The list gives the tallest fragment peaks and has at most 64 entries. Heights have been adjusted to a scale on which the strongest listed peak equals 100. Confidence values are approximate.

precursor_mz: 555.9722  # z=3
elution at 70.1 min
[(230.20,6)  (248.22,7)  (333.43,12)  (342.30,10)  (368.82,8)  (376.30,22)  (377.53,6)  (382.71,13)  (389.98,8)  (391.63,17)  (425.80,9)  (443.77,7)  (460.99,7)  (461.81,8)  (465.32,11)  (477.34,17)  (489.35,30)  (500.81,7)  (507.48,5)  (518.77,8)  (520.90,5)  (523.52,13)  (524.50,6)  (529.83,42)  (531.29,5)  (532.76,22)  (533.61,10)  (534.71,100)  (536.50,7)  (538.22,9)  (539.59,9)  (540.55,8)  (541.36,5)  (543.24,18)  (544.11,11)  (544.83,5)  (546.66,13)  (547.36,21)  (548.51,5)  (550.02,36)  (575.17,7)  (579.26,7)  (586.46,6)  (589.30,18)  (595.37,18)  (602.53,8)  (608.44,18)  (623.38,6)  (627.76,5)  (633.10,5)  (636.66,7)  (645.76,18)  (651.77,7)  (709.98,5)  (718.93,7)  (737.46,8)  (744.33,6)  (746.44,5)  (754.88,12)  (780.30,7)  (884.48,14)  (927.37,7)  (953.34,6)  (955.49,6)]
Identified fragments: {"376.30": "y1", "477.34": "y2", "608.44": "y3", "737.46": "y4", "884.48": "y5", "543.24": "y7^2", "342.30": "b4^2", "391.63": "b5^2", "465.32": "b6^2", "529.83": "b7^2", "595.37": "b8^2", "645.76": "b9^2", "382.71": "b5-H2O^2", "550.02": "prec-H2O^3"}
Best candidate: (tmt)-SQHTVFQ(deam)MTK(tmt) (99%)
Modified residues: a TMT 6/10/11-plex tag on the N-terminus, deamidation on Q7 and a TMT 6/10/11-plex tag on K10; Theoretical neutral mass: 1664.8962 Da; Mass error: -0.8 ppm; Intensity explained: 34%; Bond coverage: 7 of 9; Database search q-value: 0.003; Protein match: NAD(P) transhydrogenase, mitochondrial (PAPYR_8461, B0F474); Protein positions: 357-366; Order not shown by the fragments: S1-H3

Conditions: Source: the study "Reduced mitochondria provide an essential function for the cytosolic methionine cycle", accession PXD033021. The sample under study is from Paratrimastix pyriformis. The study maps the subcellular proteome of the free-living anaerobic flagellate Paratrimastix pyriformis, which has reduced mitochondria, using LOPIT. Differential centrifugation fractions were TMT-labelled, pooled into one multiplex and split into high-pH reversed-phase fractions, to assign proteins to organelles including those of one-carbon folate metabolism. Sample details: material: cells; tmt channels: differential centrifugation subcellular fractions (LOPIT). Enzyme: trypsin. The measurements used Orbitrap Fusion as the mass spectrometer and CID for fragmentation. Fragment tolerance: 0.5 m/z.